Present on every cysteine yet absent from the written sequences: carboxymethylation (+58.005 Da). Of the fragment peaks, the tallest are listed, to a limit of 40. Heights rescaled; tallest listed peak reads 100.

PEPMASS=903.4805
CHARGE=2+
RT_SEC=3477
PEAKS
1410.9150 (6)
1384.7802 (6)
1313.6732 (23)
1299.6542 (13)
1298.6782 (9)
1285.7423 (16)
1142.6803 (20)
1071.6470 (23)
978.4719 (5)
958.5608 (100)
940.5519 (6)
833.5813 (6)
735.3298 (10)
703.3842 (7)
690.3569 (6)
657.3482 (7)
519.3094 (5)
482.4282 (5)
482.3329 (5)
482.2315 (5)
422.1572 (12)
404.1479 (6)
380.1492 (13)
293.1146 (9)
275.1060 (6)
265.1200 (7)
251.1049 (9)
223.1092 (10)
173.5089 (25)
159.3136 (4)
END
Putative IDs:
#1 EYEVE[+14.0157]AIPTQITTGLK [0.40]
Fragment matches:
958.5608: y9
1071.6470: y10
1142.6803: y11
1285.7423: y12
293.1146: b2
422.1572: b3
735.3298: b6
940.5519: y9-H2O
275.1060: b2-H2O
404.1479: b3-H2O
265.1200: a2

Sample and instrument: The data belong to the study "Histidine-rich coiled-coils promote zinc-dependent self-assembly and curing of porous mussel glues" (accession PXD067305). The sample is from Mytilus edulis. Gel bands reduced with DTT, alkylated with iodoacetic acid, trypsin digested; nano-LC on Acclaim PepMap C18, 3 h 2-35% acetonitrile gradient; Orbitrap Fusion, MS1 120,000 resolution, HCD MS2 at top speed. The sample was digested using trypsin. Source instrument: Orbitrap Fusion.